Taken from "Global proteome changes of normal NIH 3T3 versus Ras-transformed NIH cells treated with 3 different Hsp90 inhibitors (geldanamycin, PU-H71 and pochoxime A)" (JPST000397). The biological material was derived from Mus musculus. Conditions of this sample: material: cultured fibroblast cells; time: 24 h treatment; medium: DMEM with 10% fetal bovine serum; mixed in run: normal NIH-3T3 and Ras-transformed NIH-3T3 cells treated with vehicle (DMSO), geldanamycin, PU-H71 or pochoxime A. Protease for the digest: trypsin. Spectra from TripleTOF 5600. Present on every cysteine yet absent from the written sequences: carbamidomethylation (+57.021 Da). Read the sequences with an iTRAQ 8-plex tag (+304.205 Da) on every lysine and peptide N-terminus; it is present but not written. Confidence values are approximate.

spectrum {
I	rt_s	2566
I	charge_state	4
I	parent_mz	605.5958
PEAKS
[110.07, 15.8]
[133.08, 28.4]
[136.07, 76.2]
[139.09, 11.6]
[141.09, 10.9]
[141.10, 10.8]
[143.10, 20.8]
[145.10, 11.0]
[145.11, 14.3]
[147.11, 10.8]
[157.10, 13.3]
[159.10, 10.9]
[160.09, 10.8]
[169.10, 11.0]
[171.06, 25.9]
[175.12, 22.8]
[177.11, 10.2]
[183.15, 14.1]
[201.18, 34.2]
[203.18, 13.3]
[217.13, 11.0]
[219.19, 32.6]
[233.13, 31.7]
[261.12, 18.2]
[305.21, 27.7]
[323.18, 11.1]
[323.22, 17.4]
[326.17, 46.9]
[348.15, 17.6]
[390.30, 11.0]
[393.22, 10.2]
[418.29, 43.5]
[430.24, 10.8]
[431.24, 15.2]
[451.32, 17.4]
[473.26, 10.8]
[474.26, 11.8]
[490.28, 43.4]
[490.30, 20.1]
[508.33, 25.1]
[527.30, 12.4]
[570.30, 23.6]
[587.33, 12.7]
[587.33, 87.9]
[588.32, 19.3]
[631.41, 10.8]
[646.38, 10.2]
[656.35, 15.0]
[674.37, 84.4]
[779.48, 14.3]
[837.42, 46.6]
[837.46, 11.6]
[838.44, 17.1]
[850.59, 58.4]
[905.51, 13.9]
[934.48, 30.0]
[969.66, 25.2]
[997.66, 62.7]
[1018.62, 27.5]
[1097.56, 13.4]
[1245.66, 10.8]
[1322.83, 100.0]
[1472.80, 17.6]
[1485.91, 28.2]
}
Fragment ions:
136.07,imm. Y
141.10,int PA-CO
169.10,int PA
175.12,y1
233.13,int YP-CO
261.12,int YP
305.21,tag ion
326.17,int PID
390.30,a1
393.22,y3
418.29,b1
473.26,y4-NH3
490.28,y4
570.30,y5-NH3
587.33,y5
656.35,y6-H2O
674.37,y6
837.42,y7
850.59,b2
934.48,y8
969.66,a3
997.66,b3
1097.56,y9
1322.83,b6
1485.91,b7
Call: LKFPIDYPYSPPAFR (prob. 0.99)
Mods: only the fixed ones
Formula: C104[13C]14H175N25[15N]2O27
Calculated monoisotopic mass: 2418.3561 Da
Precursor mass error: -0.8 ppm
Intensity explained: 60%
Cleavages seen: 11 of 14
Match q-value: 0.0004
Protein match: Ubiquitin-conjugating enzyme E2 R1 (Cdc34, Q8CFI2)
Protein positions: 62-76
Stretches of unproven order: P4-D6, A13-F14